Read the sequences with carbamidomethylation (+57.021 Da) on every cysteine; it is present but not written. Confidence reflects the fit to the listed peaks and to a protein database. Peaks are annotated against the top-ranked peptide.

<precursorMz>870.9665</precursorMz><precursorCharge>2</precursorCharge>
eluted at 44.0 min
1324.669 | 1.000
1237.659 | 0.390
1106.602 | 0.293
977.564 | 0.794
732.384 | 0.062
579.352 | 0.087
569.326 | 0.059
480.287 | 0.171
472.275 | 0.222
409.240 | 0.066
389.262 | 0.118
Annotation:
- y3 +YVK, 409.240
- y4 +A, 480.287
- y5 +V, 579.352
- y9, 977.564
- y10 +E, 1106.602
- y11 +M, 1237.659
- y12 +S, 1324.669
- int. PSTLVA, 569.326
Proposed peptides:
1. VFGISMEPSTLVAYVK, 90%
PTMs: none; Elemental formula: C81H129N17O23S; Share of listed intensity explained: 88%; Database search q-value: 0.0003; Neutral mass: 1739.918 Da

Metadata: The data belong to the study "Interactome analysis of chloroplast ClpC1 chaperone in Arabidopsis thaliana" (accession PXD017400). The sample was obtained from Arabidopsis thaliana. Recorded for this sample: material: rosette leaf, StrepTactin affinity eluate. Digestion of the proteins employed trypsin. Spectrometer: Q Exactive.